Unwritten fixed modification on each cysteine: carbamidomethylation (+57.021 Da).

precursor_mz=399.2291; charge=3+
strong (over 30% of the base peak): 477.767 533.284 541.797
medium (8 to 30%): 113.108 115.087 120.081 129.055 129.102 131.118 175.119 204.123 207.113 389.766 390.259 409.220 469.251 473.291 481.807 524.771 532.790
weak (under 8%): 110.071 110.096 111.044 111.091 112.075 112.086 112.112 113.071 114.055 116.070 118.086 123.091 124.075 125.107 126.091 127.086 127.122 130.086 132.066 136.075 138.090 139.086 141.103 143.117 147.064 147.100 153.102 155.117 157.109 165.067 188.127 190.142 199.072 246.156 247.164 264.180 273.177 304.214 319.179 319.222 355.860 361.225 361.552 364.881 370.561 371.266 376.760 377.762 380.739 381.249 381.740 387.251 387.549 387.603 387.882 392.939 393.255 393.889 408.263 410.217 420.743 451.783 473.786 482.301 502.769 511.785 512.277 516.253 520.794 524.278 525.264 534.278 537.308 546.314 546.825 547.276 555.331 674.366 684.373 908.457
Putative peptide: IQNRFKYAR [secure]
Modifications: none
Molecular formula: C54H86N18O13
Monoisotopic mass: 1194.6622 Da
Share of listed intensity explained: 36%
Backbone bonds with an ion: 6 of 8
Protein: ATP-citrate synthase (ACLY, P53396)
Species: Homo sapiens
Residues the ladder does not order: R4-K6
Peak labels:
  175.119 y1
  246.156 y2
  409.220 y3
  420.743 y6++
  477.767 y7++
  541.797 y8++
  157.109 y1-H2O
  469.251 y7-NH3++
  533.284 y8-NH3++
  502.769 b8-NH3++
  546.314 int. NRFK
  112.086 Imm-R-NH3
  120.081 Imm-F
  136.075 Imm-Y

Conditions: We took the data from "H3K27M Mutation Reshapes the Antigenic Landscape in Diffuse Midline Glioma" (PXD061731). The sample is from Homo sapiens. Recorded for this sample: strain: BT245; material: cells; genotype: H3K27M knockout (mutant H3F3A allele disrupted); health: diffuse midline glioma, H3K27-altered; treatment: untreated; medium: tumour stem medium; extract: HLA class I immunoprecipitation (W6/32). No digest: the peptides were measured without adding a protease. Fragment spectra were generated by HCD and measured on Orbitrap Exploris 480.